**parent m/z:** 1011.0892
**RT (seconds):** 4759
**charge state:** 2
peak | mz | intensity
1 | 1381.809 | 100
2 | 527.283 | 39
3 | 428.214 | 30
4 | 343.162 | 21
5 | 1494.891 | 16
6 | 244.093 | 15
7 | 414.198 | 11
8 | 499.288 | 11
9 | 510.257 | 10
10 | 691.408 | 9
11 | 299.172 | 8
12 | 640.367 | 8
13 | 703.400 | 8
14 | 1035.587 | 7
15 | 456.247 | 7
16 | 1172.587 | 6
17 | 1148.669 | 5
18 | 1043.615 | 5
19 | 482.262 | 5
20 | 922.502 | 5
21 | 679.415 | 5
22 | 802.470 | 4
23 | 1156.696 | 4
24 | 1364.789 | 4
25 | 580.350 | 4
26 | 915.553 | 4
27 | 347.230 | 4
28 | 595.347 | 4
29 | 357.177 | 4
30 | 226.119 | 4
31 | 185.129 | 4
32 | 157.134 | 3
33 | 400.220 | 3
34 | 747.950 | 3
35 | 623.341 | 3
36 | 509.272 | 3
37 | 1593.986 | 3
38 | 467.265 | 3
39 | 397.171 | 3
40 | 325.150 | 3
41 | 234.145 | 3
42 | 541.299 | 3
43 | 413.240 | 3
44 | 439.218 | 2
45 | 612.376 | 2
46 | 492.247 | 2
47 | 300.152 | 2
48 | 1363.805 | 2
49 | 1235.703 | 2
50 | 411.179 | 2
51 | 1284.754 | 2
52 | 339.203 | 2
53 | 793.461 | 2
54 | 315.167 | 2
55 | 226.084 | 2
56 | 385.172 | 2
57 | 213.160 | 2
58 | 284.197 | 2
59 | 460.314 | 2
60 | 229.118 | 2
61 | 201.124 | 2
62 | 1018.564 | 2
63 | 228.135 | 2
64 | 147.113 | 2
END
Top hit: AINEVIPQLQLVNEILSK - near certain, 99%
Molecular formula: C91H157N23O28 | Theoretical neutral mass: 2020.1568 Da | Intensity explained: 83% | Source protein: Virulence plasmid A protein (GPY51_13260, A0A6L9JSS2) | Taxon: Photorhabdus laumondii | Neutral mass: 2020.164 Da
Ions assigned: 147.11 (y1), 157.13 (a2), 185.13 (b2), 201.12 (LS internal), 213.16 (VI internal), 226.08 (NE-18 internal), 226.12 (PQ internal), 228.14 (IN internal), 229.12 (EV internal), 234.15 (y2), 244.09 (NE internal), 299.17 (b3), 325.15 (NEV-18 internal), 339.20 (IPQ internal), 343.16 (NEV internal), 347.23 (y3), 357.18 (INE internal), 400.22 (a4), 428.21 (b4), 456.25 (INEV internal), 460.31 (y4), 467.27 (PQLQ internal), 499.29 (a5), 509.27 (b5-18), 510.26 (b5-17), 527.28 (b5), 580.35 (PQLQL internal), 612.38 (a6), 623.34 (b6-17), 640.37 (b6), 679.42 (PQLQLV internal), 691.41 (y12^2), 703.40 (y6), 747.95 (y13^2), 802.47 (y7), 915.55 (y8), 1043.62 (y9), 1156.70 (y10), 1284.75 (y11), 1363.81 (y12-18), 1364.79 (y12-17), 1381.81 (y12), 1494.89 (y13)

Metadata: The sample under study is from Photorhabdus laumondii. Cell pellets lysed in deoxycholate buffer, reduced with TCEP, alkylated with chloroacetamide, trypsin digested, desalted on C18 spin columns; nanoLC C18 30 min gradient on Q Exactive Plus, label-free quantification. Cleavage enzyme: trypsin.